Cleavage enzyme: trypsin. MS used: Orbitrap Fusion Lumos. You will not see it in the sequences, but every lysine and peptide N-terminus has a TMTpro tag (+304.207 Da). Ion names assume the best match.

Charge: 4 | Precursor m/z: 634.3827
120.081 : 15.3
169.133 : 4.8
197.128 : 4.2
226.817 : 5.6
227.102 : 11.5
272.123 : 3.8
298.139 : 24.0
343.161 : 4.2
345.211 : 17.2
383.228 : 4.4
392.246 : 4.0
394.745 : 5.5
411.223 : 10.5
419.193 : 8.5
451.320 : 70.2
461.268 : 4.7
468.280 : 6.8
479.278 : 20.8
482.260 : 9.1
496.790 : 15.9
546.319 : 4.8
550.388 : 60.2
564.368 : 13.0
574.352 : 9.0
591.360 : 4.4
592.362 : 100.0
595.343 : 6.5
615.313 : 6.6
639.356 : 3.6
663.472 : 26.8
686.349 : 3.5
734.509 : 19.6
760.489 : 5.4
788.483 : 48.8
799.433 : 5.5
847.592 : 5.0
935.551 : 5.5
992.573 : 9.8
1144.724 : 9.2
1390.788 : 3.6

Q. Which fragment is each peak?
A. y1 +K (451.32); y2 +V (550.39); y3 +L (663.47); y4 +A (734.51); y5 +L (847.59); y8 +PEA (1144.72); b1 +S (392.25); b2 +S (479.28); b3 +I (592.36); b5 +PV (788.48); b6 +F (935.55); b7 +G (992.57); b11 (1390.79); b2-H2O (461.27); b3-H2O (574.35); a3 (564.37); a5 (760.49); int. PV-CO (169.13); int. PV (197.13); int. PE (227.10); int. GVD (272.12); int. PEA (298.14); int. GVDA (343.16); int. ALPE (411.22); int. FGVD (419.19); int. PEALA (482.26); int. PEALAL (595.34); int. PVFGVD (615.31); imm. F (120.08)

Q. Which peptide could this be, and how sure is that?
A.
1) SSIPVFGVDALPEALALVK (confidence 0.99)